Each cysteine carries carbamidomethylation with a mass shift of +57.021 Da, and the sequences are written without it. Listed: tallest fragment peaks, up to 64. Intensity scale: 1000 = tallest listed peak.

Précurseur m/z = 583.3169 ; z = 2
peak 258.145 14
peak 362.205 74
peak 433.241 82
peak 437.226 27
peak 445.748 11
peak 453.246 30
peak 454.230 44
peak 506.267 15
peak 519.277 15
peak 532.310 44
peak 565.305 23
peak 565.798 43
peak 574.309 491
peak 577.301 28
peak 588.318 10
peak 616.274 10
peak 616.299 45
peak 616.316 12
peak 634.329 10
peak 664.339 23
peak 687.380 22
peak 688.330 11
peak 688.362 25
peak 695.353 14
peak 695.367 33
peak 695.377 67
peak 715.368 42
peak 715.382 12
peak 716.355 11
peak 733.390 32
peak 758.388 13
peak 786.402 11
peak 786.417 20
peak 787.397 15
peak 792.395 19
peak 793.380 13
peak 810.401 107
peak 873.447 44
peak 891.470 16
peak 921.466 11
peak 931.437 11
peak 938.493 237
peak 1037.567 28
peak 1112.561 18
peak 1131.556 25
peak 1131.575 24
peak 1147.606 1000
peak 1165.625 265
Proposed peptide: QVKDYVASQK
Chance of being right: 0.99
Mods: none
Theoretical neutral mass: 1164.6139 Da
Error: +4.6 ppm
Share of listed intensity explained: 54%
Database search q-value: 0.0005
Observed mass: 1164.619 Da
Fragment matches:
| m/z | ion |
|---|---|
| 258.15 | y2-NH3 |
| 362.21 | y3 |
| 433.24 | y4 |
| 437.23 | b8-H2O^2+ |
| 453.25 | b4-H2O |
| 454.23 | b4-NH3 |
| 519.28 | y9^2+ |
| 532.31 | y5 |
| 574.31 | prec-H2O^2+ |
| 616.32 | b5-H2O |
| 634.33 | b5 |
| 695.38 | y6 |
| 715.38 | b6-H2O |
| 716.36 | b6-NH3 |
| 733.39 | b6 |
| 786.42 | b7-H2O |
| 787.40 | b7-NH3 |
| 792.40 | y7-H2O |
| 793.38 | y7-NH3 |
| 810.40 | y7 |
| 873.45 | b8-H2O |
| 891.47 | b8 |
| 921.47 | y8-NH3 |
| 938.49 | y8 |
| 1037.57 | y9 |
| 1165.63 | prec |

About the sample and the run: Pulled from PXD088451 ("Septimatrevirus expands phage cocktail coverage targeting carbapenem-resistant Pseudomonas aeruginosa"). Proteolysis was carried out with trypsin. The instrument in this experiment was timsTOF HT.